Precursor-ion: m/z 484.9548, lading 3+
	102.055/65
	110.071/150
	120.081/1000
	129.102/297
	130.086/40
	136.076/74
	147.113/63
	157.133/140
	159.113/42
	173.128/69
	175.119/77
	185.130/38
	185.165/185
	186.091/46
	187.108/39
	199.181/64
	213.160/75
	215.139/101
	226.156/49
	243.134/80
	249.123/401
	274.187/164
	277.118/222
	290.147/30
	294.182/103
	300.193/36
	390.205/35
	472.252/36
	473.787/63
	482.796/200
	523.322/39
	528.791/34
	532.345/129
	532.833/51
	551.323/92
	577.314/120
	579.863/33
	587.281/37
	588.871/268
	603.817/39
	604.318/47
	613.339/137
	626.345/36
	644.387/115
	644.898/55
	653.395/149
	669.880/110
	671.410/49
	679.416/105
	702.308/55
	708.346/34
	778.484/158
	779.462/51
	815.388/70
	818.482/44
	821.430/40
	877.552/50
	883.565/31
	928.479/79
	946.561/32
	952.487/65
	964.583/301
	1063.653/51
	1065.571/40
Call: FELVSVVKKEFK
Estimated confidence: 99%
Mods: none; Molecular formula: C70H113N15O18; Monoisotopic mass: 1451.8388 Da; Mass error: +2.6 ppm; Explained intensity: 66%; Backbone bonds with an ion: 10 of 11; Protein match: Uncharacterized protein (Amuc_1099, B2UR40); Residues: 221-232; Protein's organism: Akkermansia muciniphila; Neutral mass: 1451.843 Da
Peak identities:
	102.055/65 immonium E
	110.071/150 n/a
	120.081/1000 immonium F
	129.102/297 y(1)-H2O
	130.086/40 y(1)-NH3
	136.076/74 n/a
	147.113/63 y(1)
	157.133/140 n/a
	159.113/42 internal VS-CO
	173.128/69 n/a
	175.119/77 n/a
	185.130/38 n/a
	185.165/185 internal LV-CO
	186.091/46 n/a
	187.108/39 internal VS
	199.181/64 n/a
	213.160/75 internal LV
	215.139/101 internal EL-CO
	226.156/49 n/a
	243.134/80 internal EL
	249.123/401 a(2)
	274.187/164 n/a
	277.118/222 b(2)
	290.147/30 n/a
	294.182/103 y(2)
	300.193/36 internal LVS
	390.205/35 b(3)
	472.252/36 n/a
	473.787/63 y(8)-H2O(2+)
	482.796/200 y(8)(2+)
	523.322/39 y(9)-H2O(2+)
	528.791/34 n/a
	532.345/129 n/a
	532.833/51 n/a
	551.323/92 y(4)
	577.314/120 n/a
	579.863/33 y(10)-H2O(2+)
	587.281/37 n/a
	588.871/268 y(10)(2+)
	603.817/39 n/a
	604.318/47 n/a
	613.339/137 n/a
	626.345/36 n/a
	644.387/115 y(11)-H2O(2+)
	644.898/55 n/a
	653.395/149 y(11)(2+)
	669.880/110 n/a
	671.410/49 n/a
	679.416/105 y(5)
	702.308/55 n/a
	708.346/34 n/a
	778.484/158 y(6)
	779.462/51 n/a
	815.388/70 n/a
	818.482/44 n/a
	821.430/40 n/a
	877.552/50 y(7)
	883.565/31 n/a
	928.479/79 n/a
	946.561/32 n/a
	952.487/65 n/a
	964.583/301 y(8)
	1063.653/51 y(9)
	1065.571/40 n/a

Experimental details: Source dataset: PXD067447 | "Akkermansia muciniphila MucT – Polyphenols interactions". Derived from Akkermansia muciniphila ATCC BAA-835. The protein sample was treated with trypsin for digestion. Which instrument and fragmentation? Orbitrap Exploris 480 and HCD.